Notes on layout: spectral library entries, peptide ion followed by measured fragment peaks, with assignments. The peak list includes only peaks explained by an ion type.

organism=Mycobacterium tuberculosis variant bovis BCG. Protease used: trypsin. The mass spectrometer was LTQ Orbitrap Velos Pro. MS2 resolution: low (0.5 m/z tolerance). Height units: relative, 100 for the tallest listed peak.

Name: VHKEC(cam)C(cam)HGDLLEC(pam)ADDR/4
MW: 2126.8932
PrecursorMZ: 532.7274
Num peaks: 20
175.07 11 y1
290.07 12 y2
325.69 22 y5^2
390.26 9 y6^2
405.15 35 y3
406.19 8 y3 13C
476.18 58 y4
493.68 70 b12^3
494.37 14 b4 or y8-H2O^2
503.37 12 y8^2
551.73 32 b13^3 or y9-H2O^2
575.54 12 b14^3
618.92 40 b10^2
650.18 49 y5
651.22 16 y5 13C
675.46 67 b11^2
740.01 100 b12^2
779.25 15 y6
780.21 4 y6 13C
826.90 8 b13^2
Estimated confidence: fairly confident, 90%